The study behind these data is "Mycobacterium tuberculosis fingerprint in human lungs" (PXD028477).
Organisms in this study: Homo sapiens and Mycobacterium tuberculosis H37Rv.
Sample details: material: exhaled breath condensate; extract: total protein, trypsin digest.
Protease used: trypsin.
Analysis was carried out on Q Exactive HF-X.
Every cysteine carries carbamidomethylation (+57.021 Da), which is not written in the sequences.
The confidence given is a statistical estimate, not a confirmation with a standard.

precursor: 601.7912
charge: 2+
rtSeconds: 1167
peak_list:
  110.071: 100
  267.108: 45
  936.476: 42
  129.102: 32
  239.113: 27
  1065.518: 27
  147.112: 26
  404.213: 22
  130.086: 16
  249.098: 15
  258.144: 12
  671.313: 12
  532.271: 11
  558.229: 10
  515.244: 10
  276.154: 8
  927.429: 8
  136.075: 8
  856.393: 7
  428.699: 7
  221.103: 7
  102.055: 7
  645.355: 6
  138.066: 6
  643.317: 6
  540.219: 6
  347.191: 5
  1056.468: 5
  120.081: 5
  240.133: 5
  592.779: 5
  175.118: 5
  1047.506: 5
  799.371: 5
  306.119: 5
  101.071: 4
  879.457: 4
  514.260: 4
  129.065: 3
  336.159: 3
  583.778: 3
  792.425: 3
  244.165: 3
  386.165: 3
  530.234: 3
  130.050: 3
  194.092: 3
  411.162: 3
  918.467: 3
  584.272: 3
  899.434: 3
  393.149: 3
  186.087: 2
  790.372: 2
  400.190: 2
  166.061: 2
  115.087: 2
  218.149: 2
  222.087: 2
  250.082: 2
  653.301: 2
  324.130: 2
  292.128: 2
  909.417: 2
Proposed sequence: HEGSFIQGAEK
Estimated confidence: 99%
Modified residues: none | Formula: C52H79N15O18 | Precursor error: -4.1 ppm | Share of listed intensity explained: 89% | Bond coverage: 10 of 10 | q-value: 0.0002 | Protein match: Complement component C6 (C6, P13671) | Neutral mass: 1201.568 Da
Fragment assignments:
147.11 y(1)
276.15 y(2)
347.19 y(3)
404.21 y(4)
532.27 y(5)
645.36 y(6)
792.43 y(7)
879.46 y(8)
936.48 y(9)
1065.52 y(10)
267.11 b(2)
324.13 b(3)
411.16 b(4)
558.23 b(5)
671.31 b(6)
336.16 b(6) 2+
799.37 b(7)
400.19 b(7) 2+
856.39 b(8)
428.70 b(8) 2+
927.43 b(9)
1056.47 b(10)
129.10 y(1)-H2O
130.09 y(1)-NH3
258.14 y(2)-H2O
514.26 y(5)-H2O
515.24 y(5)-NH3
918.47 y(9)-H2O
1047.51 y(10)-H2O
249.10 b(2)-H2O
306.12 b(3)-H2O
393.15 b(4)-H2O
540.22 b(5)-H2O
653.30 b(6)-H2O
909.42 b(9)-H2O
239.11 a(2)
530.23 a(5)
643.32 a(6)
899.43 a(9)
129.07 int(GA)
186.09 int(QG)
292.13 int(GSF)
386.17 int(QGAE)
101.07 immonium Q
102.06 immonium E
110.07 immonium H
120.08 immonium F